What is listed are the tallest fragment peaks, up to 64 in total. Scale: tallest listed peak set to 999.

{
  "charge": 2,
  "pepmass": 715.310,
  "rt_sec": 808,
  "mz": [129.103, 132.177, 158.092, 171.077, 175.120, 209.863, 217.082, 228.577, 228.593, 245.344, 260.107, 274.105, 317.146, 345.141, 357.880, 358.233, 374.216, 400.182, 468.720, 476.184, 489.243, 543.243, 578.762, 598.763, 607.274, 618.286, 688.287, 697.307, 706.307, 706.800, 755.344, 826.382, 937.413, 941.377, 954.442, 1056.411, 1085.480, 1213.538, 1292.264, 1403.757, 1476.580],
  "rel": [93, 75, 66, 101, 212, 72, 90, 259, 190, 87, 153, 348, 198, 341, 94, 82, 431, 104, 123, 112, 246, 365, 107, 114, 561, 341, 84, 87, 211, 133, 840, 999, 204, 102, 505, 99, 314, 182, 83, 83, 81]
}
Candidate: TDGAMQAHEDAQR (prob. 0.99)
Molecular formula: C55H88N20O23S
Calculated monoisotopic mass: 1428.6052 Da
Explained intensity: 82%
Bond coverage: 10 of 12
Organism: Homo sapiens
Neutral mass: 1428.605 Da
Residues the ladder does not order: T1-D2, A11-Q12
Annotation: 175.120 -> y1, 374.216 -> y3, 489.243 -> y4, 618.286 -> y5, 755.344 -> y6, 826.382 -> y7, 954.442 -> y8, 1085.480 -> y9, 543.243 -> y9++, 578.762 -> y10++, 1213.538 -> y11, 607.274 -> y11++, 217.082 -> b2, 274.105 -> b3, 345.141 -> b4, 476.184 -> b5, 941.377 -> b9, 1056.411 -> b10, 158.092 -> y1-NH3, 937.413 -> y8-NH3, 468.720 -> y8-H2O++, 598.763 -> y11-NH3++, 317.146 -> a4, 706.307 -> prec-H2O++, 706.800 -> prec-NH3++, 260.107 -> int MQ

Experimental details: This one is from Homo sapiens. The sample: material: stress granule immunoprecipitate; genotype: FUS wild type; treatment: anti-GFP pull-down (GFP-G3BP1); stress: sodium arsenite 0.5 mM. The digesting enzyme was trypsin. Recorded with HCD fragmentation (instrument: Orbitrap Exploris 480).